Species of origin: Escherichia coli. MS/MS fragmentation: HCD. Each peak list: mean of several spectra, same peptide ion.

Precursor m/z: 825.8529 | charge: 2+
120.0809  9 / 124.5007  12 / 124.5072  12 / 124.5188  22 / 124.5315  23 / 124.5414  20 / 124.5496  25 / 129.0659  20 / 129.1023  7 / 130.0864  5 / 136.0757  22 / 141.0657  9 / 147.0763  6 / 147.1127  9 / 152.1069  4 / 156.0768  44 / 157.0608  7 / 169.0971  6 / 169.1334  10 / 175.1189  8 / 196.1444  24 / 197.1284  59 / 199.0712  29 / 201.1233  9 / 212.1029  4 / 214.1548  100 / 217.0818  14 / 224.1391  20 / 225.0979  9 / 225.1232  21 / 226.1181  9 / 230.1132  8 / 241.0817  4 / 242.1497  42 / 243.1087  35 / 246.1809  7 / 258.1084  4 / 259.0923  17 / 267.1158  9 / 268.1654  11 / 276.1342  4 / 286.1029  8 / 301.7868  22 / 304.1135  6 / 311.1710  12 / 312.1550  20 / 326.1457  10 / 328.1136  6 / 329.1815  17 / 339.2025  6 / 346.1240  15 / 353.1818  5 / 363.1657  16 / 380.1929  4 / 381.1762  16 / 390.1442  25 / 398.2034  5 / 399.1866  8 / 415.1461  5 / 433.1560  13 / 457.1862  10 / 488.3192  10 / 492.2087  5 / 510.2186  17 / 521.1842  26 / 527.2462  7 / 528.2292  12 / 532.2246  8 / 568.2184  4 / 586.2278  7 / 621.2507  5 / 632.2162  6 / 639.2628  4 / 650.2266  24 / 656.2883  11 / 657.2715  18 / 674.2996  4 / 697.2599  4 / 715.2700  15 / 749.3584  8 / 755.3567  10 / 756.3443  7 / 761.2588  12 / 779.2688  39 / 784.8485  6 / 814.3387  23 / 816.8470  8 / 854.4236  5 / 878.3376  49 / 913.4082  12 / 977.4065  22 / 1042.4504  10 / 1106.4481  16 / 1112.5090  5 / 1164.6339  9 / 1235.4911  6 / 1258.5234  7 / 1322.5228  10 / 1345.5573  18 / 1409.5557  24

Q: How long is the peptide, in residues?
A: 14 residues long.

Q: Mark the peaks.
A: 156.08: y1 | 199.07: int. SE-H2O | 201.12: int. LS | 214.15: a2 | 217.08: int. SE | 224.14: b2-H2O | 225.10: y2-H2O | 225.12: b2-NH3 | 241.08: int. EE-H2O | 242.15: b2 | 243.11: y2 | 259.09: int. EE | 286.10: int. SSE-H2O | 304.11: int. SSE | 311.17: b3-H2O | 312.16: b3-NH3 | 326.15: y3-CH4SO | 328.11: int. SEE-H2O | 329.18: b3 | 346.12: int. SEE | 390.14: y3 | 398.20: b4-H2O | 399.19: b4-NH3 | 433.16: int. SSEE | 457.19: y4-CH4SO | 521.18: y4 | 527.25: b5-H2O | 528.23: b5-NH3 | 586.23: y5-CH4SO | 632.22: y5-H2O | 650.23: y5 | 656.29: b6-H2O | 657.27: b6-NH3 | 674.30: b6 | 715.27: y6-CH4SO | 755.36: b7-H2O | 756.34: b7-NH3 | 761.26: y6-H2O | 779.27: y6 | 814.34: y7-CH4SO | 816.85: precursor-H2O²⁺ | 854.42: b8-H2O | 878.34: y7 | 913.41: y8-CH4SO | 977.41: y8 | 1042.45: y9-CH4SO | 1106.45: y9 | 1112.51: b10-H2O | 1235.49: y10 | 1258.52: y11-CH4SO | 1322.52: y11 | 1345.56: y12-CH4SO | 1409.56: y12

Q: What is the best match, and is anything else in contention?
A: QLSSEEVVEEMM(ox)SH
Conf.: strong
Alternative assignments: QLSSEEVVEEM(ox)MSH [very weak]

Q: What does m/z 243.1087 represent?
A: The signal at m/z 243.1087 is annotated y2: the last 2 residues (SH), charge 1+.

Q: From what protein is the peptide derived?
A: Metal-binding protein ZinT (zinT, P76344), residues 203 to 216.

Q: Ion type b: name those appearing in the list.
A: b2, b3 and b6.

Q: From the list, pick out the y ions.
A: y1, y2, y3, y4, y5, y6, y7, y8, y9, y10, y11 and y12.